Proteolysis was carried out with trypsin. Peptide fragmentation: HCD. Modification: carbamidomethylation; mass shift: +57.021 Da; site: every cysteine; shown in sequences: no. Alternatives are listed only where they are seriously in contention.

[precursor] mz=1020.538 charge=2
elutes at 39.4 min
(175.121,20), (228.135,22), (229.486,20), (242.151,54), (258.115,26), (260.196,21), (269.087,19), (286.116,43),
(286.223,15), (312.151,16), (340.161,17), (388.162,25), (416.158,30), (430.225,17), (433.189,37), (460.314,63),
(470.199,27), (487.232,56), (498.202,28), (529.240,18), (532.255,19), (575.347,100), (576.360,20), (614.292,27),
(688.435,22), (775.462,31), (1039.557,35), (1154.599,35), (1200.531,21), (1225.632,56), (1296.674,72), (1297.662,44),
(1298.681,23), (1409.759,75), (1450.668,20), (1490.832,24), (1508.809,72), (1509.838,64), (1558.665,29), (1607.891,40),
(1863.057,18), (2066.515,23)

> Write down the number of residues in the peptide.
Residues: 19.

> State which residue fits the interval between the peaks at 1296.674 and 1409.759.
The peaks are 113.085 apart, matching leucine or isoleucine (L/I) with residue mass 113.084.

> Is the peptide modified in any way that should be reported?
Yes, this peptide carries deamidation on N15.

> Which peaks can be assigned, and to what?
260.196: y2; 460.314: y4; 575.347: y5; 688.435: y6; 775.462: y7; 1039.557: y9; 1154.599: y10; 1225.632: y11; 1296.674: y12; 1409.759: y13; 1508.809: y14; 1607.891: y15; 286.116: b3; 433.189: b4; 532.255: b5; 1490.832: y14-18; 269.087: b3-17; 416.158: b4-17; 614.292: b6-17; 258.115: a3

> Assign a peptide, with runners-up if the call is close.
* GNNFVVLAADTYSIN[Deamidated]SIIK [99%]